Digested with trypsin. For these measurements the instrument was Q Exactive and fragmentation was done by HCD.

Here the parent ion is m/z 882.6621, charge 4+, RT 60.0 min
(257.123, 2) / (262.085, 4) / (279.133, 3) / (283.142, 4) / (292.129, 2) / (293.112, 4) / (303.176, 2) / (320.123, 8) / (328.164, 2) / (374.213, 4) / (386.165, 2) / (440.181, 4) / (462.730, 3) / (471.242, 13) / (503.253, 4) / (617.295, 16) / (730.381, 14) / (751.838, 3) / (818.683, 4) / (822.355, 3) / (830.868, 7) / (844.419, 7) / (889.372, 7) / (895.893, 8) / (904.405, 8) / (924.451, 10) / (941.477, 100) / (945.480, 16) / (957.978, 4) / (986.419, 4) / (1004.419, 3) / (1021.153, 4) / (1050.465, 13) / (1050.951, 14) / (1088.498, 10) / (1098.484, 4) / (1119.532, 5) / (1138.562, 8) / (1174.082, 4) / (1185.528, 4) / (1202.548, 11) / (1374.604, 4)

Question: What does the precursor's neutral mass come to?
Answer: 3526.619 Da, which is the difference m/z − 1.00728 multiplied by 4.

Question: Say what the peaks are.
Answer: internal QQ = 257.123 | internal NM[Oxidation] = 262.085 | internal YE = 293.112 | y2+ = 303.176 | y3+ = 374.213 | b4+ = 386.165 | internal FYE = 440.181 | y8-NH3++ = 462.730 | y8++ = 471.242 | y4+ = 503.253 | y5+ = 617.295 | y6+ = 730.381 | b13++ = 751.838 | b15-NH3++ = 822.355 | b15++ = 830.868 | y7+ = 844.419 | b8+ = 889.372 | b16-NH3++ = 895.893 | b16++ = 904.405 | y8-NH3+ = 924.451 | y8+ = 941.477 | b18++ = 1050.465 | y9+ = 1088.498 | b19-NH3++ = 1098.484 | y10-CH4SO+ = 1138.562 | y10-NH3+ = 1185.528 | y10+ = 1202.548 | b12+ = 1374.604

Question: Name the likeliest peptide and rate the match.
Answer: ADAQQNNFNKDQQSAFYEILNM[Oxidation]PNLNEAQR
Confidence: 0.99

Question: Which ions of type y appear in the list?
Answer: y2, y3, y4, y5, y6, y7, y8, y9 and y10.